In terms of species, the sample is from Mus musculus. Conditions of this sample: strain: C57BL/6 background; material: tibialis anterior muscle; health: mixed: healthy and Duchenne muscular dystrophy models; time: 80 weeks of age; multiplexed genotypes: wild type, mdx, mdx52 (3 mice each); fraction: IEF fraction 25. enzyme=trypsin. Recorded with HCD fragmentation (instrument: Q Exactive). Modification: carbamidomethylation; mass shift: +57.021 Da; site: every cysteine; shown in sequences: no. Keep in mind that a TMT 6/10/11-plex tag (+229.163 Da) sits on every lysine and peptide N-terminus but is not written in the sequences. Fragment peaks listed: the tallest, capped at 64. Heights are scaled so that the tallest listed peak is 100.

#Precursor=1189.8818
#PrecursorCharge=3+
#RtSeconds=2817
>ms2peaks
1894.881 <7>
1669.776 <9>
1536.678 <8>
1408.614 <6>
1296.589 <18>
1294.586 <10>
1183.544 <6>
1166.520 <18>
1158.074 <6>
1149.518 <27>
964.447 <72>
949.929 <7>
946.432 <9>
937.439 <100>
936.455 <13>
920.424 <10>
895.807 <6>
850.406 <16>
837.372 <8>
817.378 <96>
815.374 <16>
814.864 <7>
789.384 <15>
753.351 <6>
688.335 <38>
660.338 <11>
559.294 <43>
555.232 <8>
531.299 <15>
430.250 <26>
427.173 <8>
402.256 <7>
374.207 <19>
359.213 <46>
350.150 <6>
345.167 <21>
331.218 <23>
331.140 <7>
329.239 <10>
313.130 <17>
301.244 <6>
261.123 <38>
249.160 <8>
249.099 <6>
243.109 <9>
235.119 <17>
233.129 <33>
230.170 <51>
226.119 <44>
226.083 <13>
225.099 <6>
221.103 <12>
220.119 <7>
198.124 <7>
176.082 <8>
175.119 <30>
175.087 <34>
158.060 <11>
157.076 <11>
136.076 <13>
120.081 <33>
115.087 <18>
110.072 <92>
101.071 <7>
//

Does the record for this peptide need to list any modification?
Yes. Modification entry: oxidation on W7.

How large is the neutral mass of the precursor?
Taking the proton mass 1.00728 off the m/z and then multiplying by 3 gives 3566.624 Da.

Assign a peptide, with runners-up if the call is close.
EAEEEFW(ox)QNQHPQPYIFPDSPGGTSFER [90%]

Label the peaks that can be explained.
937.44	y9
817.38	b5
110.07	Imm-H
964.45	b6
230.17	intact tag
359.21	b1
226.12	y3(2+)
559.29	b3
261.12	y4-17(2+)
688.34	b4
120.08	Imm-F
175.12	y1
1149.52	y11
430.25	b2
331.22	a1
374.21	internal PYI
1296.59	y12
1166.52	b7
235.12	internal HP
850.41	y8
531.30	a3
789.38	a5
936.46	a6
136.08	Imm-Y
660.34	a4
1294.59	b8
243.11	internal QN
946.43	b6-18
1669.78	y15
1536.68	b10
837.37	b11(2+)
101.07	Imm-Q
949.93	b13(2+)
402.26	a2
331.14	internal W(ox)Q
1408.61	b9
753.35	y7
350.15	internal FW(ox)

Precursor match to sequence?
Taking 1189.8812 as the calculated m/z, the error equals +0.5 ppm.

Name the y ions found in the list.
y1, y3, y7, y8, y9, y11, y12 and y15.

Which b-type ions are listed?
b1, b2, b3, b4, b5, b6, b7, b8, b9, b10, b11 and b13.

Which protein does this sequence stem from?
NADH dehydrogenase [ubiquinone] 1 beta subcomplex subunit 9 (Ndufb9, Q9CQJ8), residues 66 to 93.